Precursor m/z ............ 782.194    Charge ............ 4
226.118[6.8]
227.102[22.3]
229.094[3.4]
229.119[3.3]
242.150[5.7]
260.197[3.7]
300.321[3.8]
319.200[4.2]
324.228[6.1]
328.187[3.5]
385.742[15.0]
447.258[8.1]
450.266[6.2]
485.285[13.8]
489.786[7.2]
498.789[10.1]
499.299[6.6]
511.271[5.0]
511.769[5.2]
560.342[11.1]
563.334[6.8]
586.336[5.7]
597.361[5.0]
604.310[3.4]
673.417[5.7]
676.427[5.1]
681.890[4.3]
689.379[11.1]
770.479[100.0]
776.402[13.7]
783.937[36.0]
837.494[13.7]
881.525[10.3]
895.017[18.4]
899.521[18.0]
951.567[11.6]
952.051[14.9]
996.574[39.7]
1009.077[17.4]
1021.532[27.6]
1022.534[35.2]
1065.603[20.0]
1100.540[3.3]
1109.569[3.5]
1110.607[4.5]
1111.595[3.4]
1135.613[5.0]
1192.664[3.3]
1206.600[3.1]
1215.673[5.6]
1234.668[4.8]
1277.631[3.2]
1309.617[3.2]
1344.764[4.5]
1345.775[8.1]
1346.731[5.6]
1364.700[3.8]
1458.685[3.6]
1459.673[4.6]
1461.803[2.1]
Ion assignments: [(319.200, "y3"), (447.258, "y4"), (560.342, "y5"), (673.417, "y6"), (770.479, "y7"), (385.742, "y7^2"), (899.521, "y8"), (450.266, "y8^2"), (996.574, "y9"), (498.789, "y9^2"), (1110.607, "y10"), (563.334, "b5"), (676.427, "b6"), (1234.668, "b11"), (681.890, "b12^2"), (837.494, "b15^2"), (895.017, "b16^2"), (951.567, "b17^2"), (1065.603, "b19^2"), (881.525, "y8-18"), (489.786, "y9-18^2"), (604.310, "y11-17^2"), (1344.764, "b12-18"), (227.102, "internal PE"), (229.094, "internal NN"), (229.119, "internal LD"), (242.150, "internal IQ"), (324.228, "internal PLI"), (328.187, "internal LVD")]
Rank 1: IAIQHLDKISDKVLVDINNPEPLIQTAK (very high, 99%)
PTMs: none
Formula: C140H237N37O43
Monoisotopic mass: 3124.7496 Da
From protein: T-complex protein 1 subunit epsilon (Cct5, P80316)
Position in protein: 143-170
Species: Mus musculus
Neutral mass: 3124.747 Da
Order not shown by the fragments: I1-H5, D7-D11, V13-V15, T26-K28

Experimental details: The sample was sourced from Mus musculus. The study asks how the Xist-binding protein SPEN mediates gene silencing during X-chromosome loss of activity in mouse embryos and embryonic stem cells. Proteomics after GFP-trap pull-down from nuclear extracts was used to identify protein partners of SPEN's SPOC domain. Conditions of this sample: material: nuclear extract; extract: GFP-trap immunoprecipitate. Digestion enzyme: trypsin. The mass spectrometer used was Q Exactive HF-X, with HCD as the fragmentation method.